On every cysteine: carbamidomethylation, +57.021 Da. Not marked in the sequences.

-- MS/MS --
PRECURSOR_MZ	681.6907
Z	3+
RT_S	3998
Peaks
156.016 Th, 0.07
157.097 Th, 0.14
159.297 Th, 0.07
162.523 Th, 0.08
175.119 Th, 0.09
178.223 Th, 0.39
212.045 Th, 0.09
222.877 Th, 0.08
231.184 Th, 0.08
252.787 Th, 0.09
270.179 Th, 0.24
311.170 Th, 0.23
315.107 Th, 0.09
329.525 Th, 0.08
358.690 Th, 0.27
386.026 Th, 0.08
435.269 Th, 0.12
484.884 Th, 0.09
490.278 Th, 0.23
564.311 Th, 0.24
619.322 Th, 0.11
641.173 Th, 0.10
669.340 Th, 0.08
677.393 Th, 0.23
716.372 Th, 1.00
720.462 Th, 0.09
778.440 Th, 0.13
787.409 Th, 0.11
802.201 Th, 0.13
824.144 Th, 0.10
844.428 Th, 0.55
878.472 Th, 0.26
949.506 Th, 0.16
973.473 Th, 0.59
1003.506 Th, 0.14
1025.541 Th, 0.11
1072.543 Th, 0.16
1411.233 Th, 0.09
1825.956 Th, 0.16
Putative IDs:
1) GVLYDLPNVVEGAPEMLAR, 0.99
Modified residues: none
Molecular formula: C91H147N23O28S
Precursor error: -0.2 ppm
Explained intensity: 52%
Bond coverage: 10 of 18
Observed mass: 2042.050 Da
Peak annotations:
157.097 → b2
175.119 → y1
270.179 → b3
311.170 → internal-PNV
358.690 → y6++
490.278 → y4
619.322 → y5
716.372 → y6
787.409 → y7
844.428 → y8
973.473 → y9
1072.543 → y10
Further peaks fit a co-eluting peptide: SGLVAHLEAFAGNTIEFIR, charge 3, m/z 682.36; its peaks: y3 435.269, y4 564.311, y5 677.393, y6 778.440, b9 878.472, y8 949.506, b10 1025.541

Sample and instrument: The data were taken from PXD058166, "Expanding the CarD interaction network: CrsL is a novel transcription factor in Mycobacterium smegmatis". Organism: Mycolicibacterium smegmatis. Sample details: material: cells; genotype: ApeB-FLAG; treatment: anhydrotetracycline induction; dose: 10 ng/mL anhydrotetracycline; time: stationary phase (24 h); medium: Middlebrook 7H9 with 0.2% glycerol and 0.05% Tween 80; extract: anti-FLAG immunoprecipitation eluate. Protease used: trypsin. The instrument was Orbitrap Fusion Lumos, and the fragmentation method was HCD.